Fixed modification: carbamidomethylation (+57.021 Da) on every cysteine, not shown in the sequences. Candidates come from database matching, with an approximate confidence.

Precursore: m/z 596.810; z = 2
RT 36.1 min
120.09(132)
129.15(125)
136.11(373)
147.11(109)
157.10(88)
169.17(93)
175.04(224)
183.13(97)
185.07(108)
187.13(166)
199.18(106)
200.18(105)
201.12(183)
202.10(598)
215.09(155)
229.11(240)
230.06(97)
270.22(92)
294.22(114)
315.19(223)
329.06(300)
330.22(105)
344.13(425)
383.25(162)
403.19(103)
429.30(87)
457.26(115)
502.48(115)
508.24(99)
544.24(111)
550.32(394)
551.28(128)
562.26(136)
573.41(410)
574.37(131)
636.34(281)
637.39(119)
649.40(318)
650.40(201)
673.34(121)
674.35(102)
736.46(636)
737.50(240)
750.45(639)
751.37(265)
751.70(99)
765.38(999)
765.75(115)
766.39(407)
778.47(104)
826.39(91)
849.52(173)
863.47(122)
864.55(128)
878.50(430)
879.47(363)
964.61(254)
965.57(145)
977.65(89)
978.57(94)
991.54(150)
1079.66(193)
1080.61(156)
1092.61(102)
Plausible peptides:
1. SNLIEWQFR (confident)
Modified residues: none | Formula: C55H81N15O15 | Cleavages seen: 5 of 8 | Protein: Uncharacterized protein (Nmar_0688, A9A495) | Species: Nitrosopumilus maritimus | Observed mass: 1191.605 Da
Assigned peaks:
y1 +R 175.04
y4 +WQF 636.34
y5 +E 765.38
y5++ 383.25
y6 +I 878.50
y7 +L 991.54
b2 +SN 202.10
b3 +L 315.19
y1-H2O 157.10
b2-NH3 185.07
F immonium 120.09
y4 13C 637.39

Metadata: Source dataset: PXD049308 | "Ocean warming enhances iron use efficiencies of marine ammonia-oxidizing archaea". The sample was obtained from Nitrosopumilus maritimus SCM1. Sample conditions: strain: SCM1; material: whole cells; medium: trace metal clean medium with 1 mM ammonia. The protease used was trypsin. Spectra were acquired on Orbitrap Fusion. Fragment m/z values are accurate only to about 0.5.